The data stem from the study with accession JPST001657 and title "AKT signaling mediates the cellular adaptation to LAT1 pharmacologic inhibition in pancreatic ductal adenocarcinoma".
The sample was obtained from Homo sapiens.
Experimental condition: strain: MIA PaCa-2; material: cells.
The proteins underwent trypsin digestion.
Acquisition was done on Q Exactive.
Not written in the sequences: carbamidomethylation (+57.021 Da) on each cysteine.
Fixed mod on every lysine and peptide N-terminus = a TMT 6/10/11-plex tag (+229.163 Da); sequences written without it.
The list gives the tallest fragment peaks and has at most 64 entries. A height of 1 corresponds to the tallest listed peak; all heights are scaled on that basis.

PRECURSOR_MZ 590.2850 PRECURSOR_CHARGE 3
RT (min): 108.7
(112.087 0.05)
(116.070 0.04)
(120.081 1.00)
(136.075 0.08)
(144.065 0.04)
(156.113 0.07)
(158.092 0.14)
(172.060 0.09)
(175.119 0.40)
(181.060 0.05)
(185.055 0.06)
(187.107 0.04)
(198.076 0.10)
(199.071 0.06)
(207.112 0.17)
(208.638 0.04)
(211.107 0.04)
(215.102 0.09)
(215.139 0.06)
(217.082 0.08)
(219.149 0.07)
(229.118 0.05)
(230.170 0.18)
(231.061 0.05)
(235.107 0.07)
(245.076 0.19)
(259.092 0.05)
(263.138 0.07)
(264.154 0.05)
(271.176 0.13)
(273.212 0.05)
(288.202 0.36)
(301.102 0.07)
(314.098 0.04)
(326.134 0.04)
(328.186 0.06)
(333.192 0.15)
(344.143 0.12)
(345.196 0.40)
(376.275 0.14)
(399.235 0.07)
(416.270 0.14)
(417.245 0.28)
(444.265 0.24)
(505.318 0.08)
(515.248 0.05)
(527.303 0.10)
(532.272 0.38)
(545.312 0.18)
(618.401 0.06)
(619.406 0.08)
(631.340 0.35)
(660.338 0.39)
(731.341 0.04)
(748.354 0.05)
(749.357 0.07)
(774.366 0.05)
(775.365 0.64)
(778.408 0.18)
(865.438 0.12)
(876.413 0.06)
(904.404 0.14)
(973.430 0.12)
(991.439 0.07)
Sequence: DVTDDESFVDELR
Confidence: 0.99
Calculated mass: 1767.8366 Da
Explained intensity: 79%
Backbone bonds with an ion: 12 of 12
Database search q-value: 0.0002
Observed mass: 1767.833 Da
Residues whose order the peaks leave open: none
Annotated peaks: 112.087 = Imm-R-NH3; 120.081 = Imm-F; 158.092 = y1-NH3; 175.119 = y1; 187.107 = internal VD-CO; 199.071 = internal TD-H2O; 207.112 = internal SF-CO; 215.102 = internal VD; 217.082 = internal TD; 230.170 = cleaved tag; 231.061 = internal DD; 235.107 = internal SF; 245.076 = internal DE; 271.176 = y2-NH3; 288.202 = y2; 326.134 = internal VDE-H2O; 344.143 = internal VDE; 345.196 = b1; 399.235 = y3-H2O; 416.270 = a2; 417.245 = y3; 444.265 = b2; 515.248 = y4-NH3; 527.303 = b3-H2O; 532.272 = y4; 545.312 = b3; 631.340 = y5; 660.338 = b4; 775.365 = b5; 778.408 = y6; 865.438 = y7; 876.413 = a6; 904.404 = b6; 973.430 = b7-H2O; 991.439 = b7